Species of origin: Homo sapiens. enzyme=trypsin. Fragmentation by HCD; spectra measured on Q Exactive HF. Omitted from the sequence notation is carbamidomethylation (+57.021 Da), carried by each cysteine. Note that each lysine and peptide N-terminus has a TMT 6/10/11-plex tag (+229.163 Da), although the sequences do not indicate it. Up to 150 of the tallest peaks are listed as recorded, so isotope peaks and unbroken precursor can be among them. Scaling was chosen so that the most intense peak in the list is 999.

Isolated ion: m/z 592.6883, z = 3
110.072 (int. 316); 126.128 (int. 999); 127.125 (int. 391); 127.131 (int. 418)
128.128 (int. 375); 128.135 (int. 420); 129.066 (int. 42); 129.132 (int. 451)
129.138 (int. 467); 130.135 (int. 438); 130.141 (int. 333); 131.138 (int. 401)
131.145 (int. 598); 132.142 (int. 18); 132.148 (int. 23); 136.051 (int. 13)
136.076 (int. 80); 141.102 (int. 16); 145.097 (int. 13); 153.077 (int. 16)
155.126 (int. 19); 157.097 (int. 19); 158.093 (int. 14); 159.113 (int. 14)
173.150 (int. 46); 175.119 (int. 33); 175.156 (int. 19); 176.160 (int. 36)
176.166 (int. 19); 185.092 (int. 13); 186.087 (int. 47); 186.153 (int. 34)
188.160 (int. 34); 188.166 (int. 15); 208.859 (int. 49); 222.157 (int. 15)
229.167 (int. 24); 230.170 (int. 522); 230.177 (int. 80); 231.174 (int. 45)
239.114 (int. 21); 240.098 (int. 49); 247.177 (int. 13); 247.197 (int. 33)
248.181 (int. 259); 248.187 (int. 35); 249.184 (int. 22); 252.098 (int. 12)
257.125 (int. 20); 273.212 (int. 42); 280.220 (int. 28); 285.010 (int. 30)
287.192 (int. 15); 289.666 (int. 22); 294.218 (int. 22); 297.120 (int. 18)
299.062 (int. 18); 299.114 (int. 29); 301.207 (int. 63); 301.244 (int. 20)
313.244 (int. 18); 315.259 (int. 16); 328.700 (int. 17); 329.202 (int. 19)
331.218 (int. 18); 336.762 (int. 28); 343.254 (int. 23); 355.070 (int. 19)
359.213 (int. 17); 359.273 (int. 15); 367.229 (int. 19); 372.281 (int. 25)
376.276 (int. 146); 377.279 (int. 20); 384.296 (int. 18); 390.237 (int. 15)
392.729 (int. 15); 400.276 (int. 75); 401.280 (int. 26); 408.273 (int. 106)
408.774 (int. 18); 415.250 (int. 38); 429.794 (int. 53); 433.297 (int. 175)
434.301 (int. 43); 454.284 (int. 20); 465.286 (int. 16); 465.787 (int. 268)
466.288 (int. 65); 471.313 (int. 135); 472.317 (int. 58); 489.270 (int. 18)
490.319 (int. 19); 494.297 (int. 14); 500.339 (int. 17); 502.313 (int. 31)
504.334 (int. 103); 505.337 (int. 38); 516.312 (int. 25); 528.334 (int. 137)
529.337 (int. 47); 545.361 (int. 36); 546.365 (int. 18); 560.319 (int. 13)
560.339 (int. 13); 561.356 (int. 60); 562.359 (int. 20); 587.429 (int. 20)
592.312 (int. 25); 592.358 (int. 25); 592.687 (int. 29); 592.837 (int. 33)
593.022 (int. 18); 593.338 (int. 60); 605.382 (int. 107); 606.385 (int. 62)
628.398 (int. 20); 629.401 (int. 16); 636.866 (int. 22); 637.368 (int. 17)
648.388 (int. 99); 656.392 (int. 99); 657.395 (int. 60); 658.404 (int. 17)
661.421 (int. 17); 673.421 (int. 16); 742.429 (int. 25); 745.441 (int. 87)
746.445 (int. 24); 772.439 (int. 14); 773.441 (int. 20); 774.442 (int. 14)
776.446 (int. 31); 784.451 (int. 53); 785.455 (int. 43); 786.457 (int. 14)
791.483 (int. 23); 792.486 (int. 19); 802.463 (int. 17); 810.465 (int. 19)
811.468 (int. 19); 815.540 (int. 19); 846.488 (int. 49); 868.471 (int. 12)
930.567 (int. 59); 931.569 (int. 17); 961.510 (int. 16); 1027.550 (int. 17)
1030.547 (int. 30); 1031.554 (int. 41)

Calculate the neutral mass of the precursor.
Evaluating 3 × (m/z − 1.00728) gives 1775.043 Da.

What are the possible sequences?
KLDDTPSGAGK
Chance of being right: 99%

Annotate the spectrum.
126.13 reporter, 131.15 reporter, 230.17 tag ion, 129.14 reporter, 129.13 reporter, 130.14 reporter, 128.14 reporter, 127.13 reporter, 131.14 reporter, 127.13 reporter, 128.13 reporter, 130.14 reporter, 465.79 b4^2, 433.30 y2, 376.28 y1, 408.27 b3^2, 504.33 y3, 648.39 y5, 745.44 y6, 466.29 b4^2+i, 561.36 y4, 930.57 b4, 846.49 y7, 186.09 int GAG, 231.17 tag ion+i, 434.30 y2+i, 505.34 y3+i, 592.69 p^3, 516.31 b5^2, 746.45 y6+i, 132.15 reporter+i, 636.87 b8^2, 294.22 b1^2, 377.28 y1+i, 587.43 b1, 562.36 y4+i, 815.54 b3, 132.14 reporter+i, 593.02 p^3+i, 408.77 b3^2+i, 637.37 b8^2+i, 931.57 b4+i, 961.51 y8

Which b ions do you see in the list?
b1, b3, b4, b5 and b8.